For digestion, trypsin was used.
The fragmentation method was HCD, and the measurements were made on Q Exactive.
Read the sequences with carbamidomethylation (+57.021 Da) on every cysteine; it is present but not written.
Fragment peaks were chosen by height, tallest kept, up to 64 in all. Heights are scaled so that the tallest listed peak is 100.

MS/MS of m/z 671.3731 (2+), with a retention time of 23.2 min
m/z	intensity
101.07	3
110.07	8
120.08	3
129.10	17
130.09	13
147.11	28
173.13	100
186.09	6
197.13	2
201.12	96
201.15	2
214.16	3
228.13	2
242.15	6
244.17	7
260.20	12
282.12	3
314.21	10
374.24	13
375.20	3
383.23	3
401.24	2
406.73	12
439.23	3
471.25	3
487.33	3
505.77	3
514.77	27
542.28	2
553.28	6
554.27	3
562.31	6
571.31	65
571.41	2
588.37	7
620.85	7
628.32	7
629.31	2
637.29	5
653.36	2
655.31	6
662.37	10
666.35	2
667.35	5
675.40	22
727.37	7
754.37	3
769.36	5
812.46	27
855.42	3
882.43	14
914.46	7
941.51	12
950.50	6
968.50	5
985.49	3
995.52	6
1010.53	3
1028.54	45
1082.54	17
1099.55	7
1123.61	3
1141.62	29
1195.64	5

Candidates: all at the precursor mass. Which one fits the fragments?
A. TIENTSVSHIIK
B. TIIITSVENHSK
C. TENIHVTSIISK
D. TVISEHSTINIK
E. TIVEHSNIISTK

Candidate D. Matches among the b and y ions: 5 for A, 3 for B, 6 for C, 24 for D and 8 for E.

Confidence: 99%
Fragment ions: a2 (173.13), b2 (201.12), y10^2 (571.31), y9 (1028.54), y10 (1141.62), y1 (147.11), y9^2 (514.77), y7 (812.46), y6 (675.40), y1-18 (129.10), b10 (1082.54), y3 (374.24), y1-17 (130.09), y7^2 (406.73), y2 (260.20), y8 (941.51), b3 (314.21), prec-18^2 (662.37), Imm-H (110.07), y5 (588.37), y11^2 (620.85), b9-18 (950.50), y10-18^2 (562.31), b6 (667.35), b11 (1195.64), b9 (968.50), y8^2 (471.25), y9-18^2 (505.77), int(HSTI) (439.23), y10-18 (1123.61), b7 (754.37), b4-18 (383.23), b8 (855.42), y9-18 (1010.53), y4 (487.33), b4 (401.24), int(IN) (228.13)